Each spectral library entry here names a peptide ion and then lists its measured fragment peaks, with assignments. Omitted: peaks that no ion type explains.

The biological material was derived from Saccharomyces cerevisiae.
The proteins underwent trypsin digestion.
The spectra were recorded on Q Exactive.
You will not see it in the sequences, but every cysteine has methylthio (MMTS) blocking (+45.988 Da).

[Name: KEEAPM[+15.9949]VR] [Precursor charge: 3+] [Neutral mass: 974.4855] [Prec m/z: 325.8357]
# Product m/z	Rel. Int.	label
70.066	100	imm. P
72.081	19	imm. V
84.045	5	imm. E-18
84.081	90	imm. K-17
101.107	5	a1
102.055	5	imm. E
112.087	2	imm. R-17
158.091	2	y1-17
175.118	25	y1
227.641	19	y4-64^2
231.095	2	internal EE-28
240.133	10	b2-18
241.116	2	b2-17
257.159	2	y2-17
258.144	6	b2
259.090	2	internal EE
259.640	12	y4^2
274.186	31	y2
312.120	1	internal EEA-18
330.128	2	internal EEA
351.165	2	y6-17^2
357.222	24	y3-64
369.174	6	b3-18
370.162	2	b3-17
387.185	10	b3
421.223	15	y3
440.210	6	b4-18
441.193	9	b4-17
454.275	31	y4-64
458.222	23	b4
518.274	11	y4
525.312	5	y5-64
Assignment confidence: very high

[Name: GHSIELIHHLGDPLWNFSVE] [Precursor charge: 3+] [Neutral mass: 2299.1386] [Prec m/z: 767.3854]
# Product m/z	Rel. Int.	label
159.091	84	imm. W
167.092	12	a2
195.087	54	b2
247.128	50	y2
264.108	14	b3-18
282.118	22	b3
511.264	19	internal PLWN
524.247	18	b5
637.333	19	b6
646.330	12	b12-18^2
655.335	52	b12^2
703.861	43	b13^2
750.409	25	b7
760.402	100	b14^2
853.441	26	b15^2
869.461	29	b8-18
887.473	22	b8
910.465	29	b16^2
1024.532	11	b9
1137.617	16	b10
1309.662	48	b12
Assignment confidence: very high

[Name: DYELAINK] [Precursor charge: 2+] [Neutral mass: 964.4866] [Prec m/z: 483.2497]
# Product m/z	Rel. Int.	label
84.045	3	imm. E-18
84.081	6	imm. K-17
86.097	16	imm. L/I
88.039	3	a1
102.055	3	imm. E
129.102	11	y1-18
130.086	2	y1-17
136.075	17	imm. Y
147.112	7	y1
157.133	2	internal LA-28
185.128	5	internal LA
228.133	2	internal IN
244.128	6	y2-17
251.101	100	a2
261.155	31	y2
265.117	2	internal YE-28
279.096	16	b2
293.114	1	internal YE
299.169	2	internal AIN
314.169	8	internal ELA
374.238	9	y3
408.138	7	b3
445.275	16	y4
558.357	18	y5
669.391	5	y6-18
687.401	18	y6
Assignment confidence: very high

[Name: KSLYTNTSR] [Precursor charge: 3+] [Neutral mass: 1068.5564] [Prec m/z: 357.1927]
# Product m/z	Rel. Int.	label
84.081	91	imm. K-17
86.097	27	imm. L/I
87.056	18	imm. N
101.108	3	a1
112.087	3	imm. R-17
136.075	100	imm. Y
158.093	3	y1-17
173.129	16	internal SL-28
175.118	27	y1
182.102	2	y3^2
199.107	2	b2-17
201.123	3	internal SL
216.133	6	b2
245.123	2	y2-17
262.150	26	y2
288.161	2	b5-18^2
311.207	3	b3-18
312.190	3	b3-17
329.217	22	b3
345.187	6	y3-18
363.197	32	y3
459.229	15	y4-18
460.213	37	y4-17
464.286	6	a4
474.269	10	b4-18
477.241	28	y4
492.282	16	b4
560.279	7	y5-18
561.265	12	y5-17
575.316	3	b5-18
578.287	6	y5
723.337	2	y6-18
Assignment confidence: very high

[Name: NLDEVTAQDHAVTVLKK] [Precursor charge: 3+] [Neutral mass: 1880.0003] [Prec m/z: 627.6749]
# Product m/z	Rel. Int.	label
130.086	16	y1-17
147.113	22	y1
200.139	100	a2
211.108	9	b2-17
228.134	28	b2
275.208	17	y2
326.134	4	b3-17
343.163	7	b3
388.292	7	y3
445.193	4	internal DEVT
487.364	3	y4
588.409	7	y5
605.348	3	y11^2
655.876	20	y12^2
687.481	3	y6
705.407	8	y13^2
705.913	9	y13^2 M+1
758.516	4	y7
760.925	4	y14-18^2
769.934	3	y14^2
818.936	3	y15-17^2
827.450	24	y15^2
895.573	9	y8
1010.596	9	y9
1138.655	9	y10
1209.696	7	y11
1310.732	6	y12
Assignment confidence: very high

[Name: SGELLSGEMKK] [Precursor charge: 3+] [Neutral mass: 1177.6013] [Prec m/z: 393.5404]
# Product m/z	Rel. Int.	label
84.045	29	imm. E-18
84.081	44	imm. K-17
86.097	100	imm. L/I
102.055	18	imm. E
117.066	4	a2
129.102	47	y1-18
130.086	38	y1-17
145.060	8	b2
147.112	69	y1
258.142	2	internal LSG
274.102	11	b3
300.154	4	internal GEL
387.188	2	b4
406.246	3	y3
592.311	4	y5
679.337	15	y6
792.434	3	y7
Assignment confidence: very high